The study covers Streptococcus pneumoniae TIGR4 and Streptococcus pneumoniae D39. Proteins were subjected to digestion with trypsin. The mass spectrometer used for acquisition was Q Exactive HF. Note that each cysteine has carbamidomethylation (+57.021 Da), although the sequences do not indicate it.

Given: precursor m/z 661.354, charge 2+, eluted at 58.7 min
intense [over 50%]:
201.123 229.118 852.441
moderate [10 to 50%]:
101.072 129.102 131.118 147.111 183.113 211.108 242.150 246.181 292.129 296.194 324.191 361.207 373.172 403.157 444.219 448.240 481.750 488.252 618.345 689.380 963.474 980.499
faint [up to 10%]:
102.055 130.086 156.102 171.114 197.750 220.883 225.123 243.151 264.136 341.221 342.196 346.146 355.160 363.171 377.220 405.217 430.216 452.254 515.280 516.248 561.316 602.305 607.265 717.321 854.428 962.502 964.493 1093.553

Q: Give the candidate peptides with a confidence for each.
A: EVIQYAGISDVK - confident, 99%

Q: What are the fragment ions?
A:
101.072	Q immonium
102.055	a1
129.102	y1-H2O
130.086	y1-NH3
147.111	y1
201.123	a2
211.108	b2-H2O
229.118	b2
242.150	internal IQ
246.181	y2
292.129	internal QY
324.191	b3-H2O
342.196	b3
361.207	y3
373.172	internal GISD
448.240	y4
452.254	b4-H2O
481.750	y9-H2O++
561.316	y5
618.345	y6
689.380	y7
852.441	y8
962.502	y9-H2O
963.474	y9-NH3
980.499	y9

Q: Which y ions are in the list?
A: y1, y2, y3, y4, y5, y6, y7, y8 and y9.

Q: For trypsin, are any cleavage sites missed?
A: None present.